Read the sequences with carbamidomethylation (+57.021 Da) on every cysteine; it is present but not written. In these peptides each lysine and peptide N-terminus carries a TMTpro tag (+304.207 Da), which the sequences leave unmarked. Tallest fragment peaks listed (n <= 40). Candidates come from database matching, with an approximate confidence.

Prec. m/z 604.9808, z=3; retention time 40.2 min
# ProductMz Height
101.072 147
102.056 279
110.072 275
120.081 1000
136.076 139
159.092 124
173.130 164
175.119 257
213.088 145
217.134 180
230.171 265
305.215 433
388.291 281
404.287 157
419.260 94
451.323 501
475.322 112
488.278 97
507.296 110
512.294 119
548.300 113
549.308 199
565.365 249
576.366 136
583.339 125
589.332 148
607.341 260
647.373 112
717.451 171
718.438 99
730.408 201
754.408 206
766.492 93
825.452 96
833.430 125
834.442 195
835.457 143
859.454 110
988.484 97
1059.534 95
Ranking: {"NSTFAEEFAHSIR": "confident"}
Chemical formula: C74[13C]7H122N20[15N]2O25 | Theoretical neutral mass: 1811.9127 Da | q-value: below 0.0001 | Source protein: WASH complex subunit 4 (Washc4, Q3UMB9) | Location: 281-293 | Taxon: Mus musculus | Observed mass: 1811.921 Da | Stretches of unproven order: S2-T3, H10-I12
Assignments:
- y_1, 175.119
- y_4, 512.294
- y_5, 583.339
- y_6, 730.408
- y_7, 859.454
- y_8, 988.484
- y_9, 1059.534
- b_1, 419.260
- b_3, 607.341
- b_4, 754.408
- b_5, 825.452
- b_2-H2O, 488.278
- b_3-H2O, 589.332
- imm E, 102.056
- imm H, 110.072
- imm F, 120.081
- tag ion, 305.215

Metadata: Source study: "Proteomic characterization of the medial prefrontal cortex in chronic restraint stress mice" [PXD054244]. This sample is of Mus musculus origin. The enzyme used for digestion was trypsin. Measured on Orbitrap Fusion Lumos.